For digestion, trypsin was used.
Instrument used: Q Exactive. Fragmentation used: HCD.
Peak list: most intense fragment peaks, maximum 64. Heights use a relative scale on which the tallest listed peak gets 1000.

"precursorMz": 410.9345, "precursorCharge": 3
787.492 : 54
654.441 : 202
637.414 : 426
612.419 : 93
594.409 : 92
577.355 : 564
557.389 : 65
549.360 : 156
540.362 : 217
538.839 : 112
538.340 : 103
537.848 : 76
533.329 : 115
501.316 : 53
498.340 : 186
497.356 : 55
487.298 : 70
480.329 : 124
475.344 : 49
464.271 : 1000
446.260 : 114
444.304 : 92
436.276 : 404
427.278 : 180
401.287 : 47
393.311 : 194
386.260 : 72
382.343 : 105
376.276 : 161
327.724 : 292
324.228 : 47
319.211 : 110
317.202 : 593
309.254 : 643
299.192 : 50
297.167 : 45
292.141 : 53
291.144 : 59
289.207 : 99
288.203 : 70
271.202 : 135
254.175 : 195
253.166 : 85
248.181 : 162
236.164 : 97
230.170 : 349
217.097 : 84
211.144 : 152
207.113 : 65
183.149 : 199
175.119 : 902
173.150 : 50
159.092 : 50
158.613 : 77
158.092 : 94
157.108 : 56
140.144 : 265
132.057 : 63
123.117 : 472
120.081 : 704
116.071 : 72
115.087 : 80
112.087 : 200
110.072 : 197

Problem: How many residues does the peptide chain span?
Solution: Length: 8 residues.

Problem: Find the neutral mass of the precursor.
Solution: Subtract 1.00728 from the m/z and multiply the result by 3: 1229.782 Da.

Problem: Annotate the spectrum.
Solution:
ion	m/z
y(1)	175.119
y(3)	444.304
y(4)	557.389
y(5)	654.441
y(5)²⁺	327.724
b(1)	317.202
b(2)	464.271
b(3)	577.355
b(5)	787.492
y(1)-H2O	157.108
y(1)-NH3	158.092
y(3)-NH3	427.278
y(4)-NH3	540.362
y(5)-NH3	637.414
y(5)-NH3²⁺	319.211
b(2)-H2O	446.260
a(1)	289.207
a(2)	436.276
a(3)	549.360
int(LP-CO)	183.149
int(LP)	211.144
int(LPL)	324.228
int(PLLR)	480.329
imm. R-NH3	112.087
imm. F	120.081
intact tag	230.170

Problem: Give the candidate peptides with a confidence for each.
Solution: {"(+229.16)-SFLPLLRR": 0.99}

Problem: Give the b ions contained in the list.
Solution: b1, b2, b3 and b5.

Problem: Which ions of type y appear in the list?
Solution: y1, y3, y4 and y5.

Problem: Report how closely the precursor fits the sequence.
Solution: m/z calculated: 410.9343. Resulting error: +0.4 ppm.

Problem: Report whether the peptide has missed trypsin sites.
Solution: 1 (after R7).